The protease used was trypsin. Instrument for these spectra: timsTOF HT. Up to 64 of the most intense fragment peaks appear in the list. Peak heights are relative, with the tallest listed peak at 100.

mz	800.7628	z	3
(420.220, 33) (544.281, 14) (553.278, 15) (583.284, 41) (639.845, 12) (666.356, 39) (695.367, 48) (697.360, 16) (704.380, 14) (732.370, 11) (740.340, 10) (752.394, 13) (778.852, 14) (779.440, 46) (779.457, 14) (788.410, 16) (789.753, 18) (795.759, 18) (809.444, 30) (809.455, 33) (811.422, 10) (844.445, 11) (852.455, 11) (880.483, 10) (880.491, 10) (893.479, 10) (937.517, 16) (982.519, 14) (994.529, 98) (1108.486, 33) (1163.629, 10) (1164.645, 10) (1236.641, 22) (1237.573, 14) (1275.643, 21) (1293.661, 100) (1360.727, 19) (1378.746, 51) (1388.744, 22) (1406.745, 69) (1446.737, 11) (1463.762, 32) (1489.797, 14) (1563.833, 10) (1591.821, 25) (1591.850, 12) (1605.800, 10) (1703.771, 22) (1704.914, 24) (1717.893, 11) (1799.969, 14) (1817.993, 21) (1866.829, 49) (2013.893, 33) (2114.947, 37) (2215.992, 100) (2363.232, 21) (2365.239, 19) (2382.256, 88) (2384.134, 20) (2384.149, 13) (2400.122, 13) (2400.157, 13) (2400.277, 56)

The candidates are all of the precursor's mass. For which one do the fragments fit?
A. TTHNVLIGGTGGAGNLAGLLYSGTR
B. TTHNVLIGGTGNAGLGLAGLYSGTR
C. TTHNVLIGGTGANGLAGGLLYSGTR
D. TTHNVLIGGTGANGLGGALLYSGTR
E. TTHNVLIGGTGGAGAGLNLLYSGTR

Best fit: D

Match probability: 0.99
Annotated peaks:
b14 1293.661
b10 994.529
b15 1406.745
precursor 2400.277
a15 1378.746
b15-NH3++ 695.367
b7 779.440
y5 583.284
b6 666.356
y4 420.220
y7 809.455
b16 1463.762
b18 1591.821
b19 1704.914
b13 1236.641
b15-H2O 1388.744
b20 1817.993
b14-H2O 1275.643
y9 937.517
b5 553.278
y16-H2O 1489.797
b20-H2O 1799.969
b21-NH3++ 982.519
b17-NH3++ 752.394
y13++ 639.845
y19-NH3 1717.893
b19-NH3++ 844.445
b16-NH3 1446.737
y12 1164.645
b9 893.479
y18++ 811.422
a18 1563.833
y8 880.491
Apparently also in the isolation window: AITTFYFEYDSSDLKPEAM(ox)R (3+, m/z 800.71): b6 697.360, y14 1703.771, y15 1866.829, y16 2013.893, y17 2114.947, y18 2215.992